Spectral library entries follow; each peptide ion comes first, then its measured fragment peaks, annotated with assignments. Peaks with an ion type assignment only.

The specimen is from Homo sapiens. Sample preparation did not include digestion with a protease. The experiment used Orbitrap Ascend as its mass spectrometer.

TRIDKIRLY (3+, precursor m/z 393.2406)
136.08 100 imm Y
182.08 7 y1
241.13 5 b2-NH3
258.16 5 b2
338.21 4 y5-NH3²⁺
451.27 13 y3
486.27 18 b4
564.35 23 y4
614.37 6 b5
1177.71 20 precursor
Certainty: secure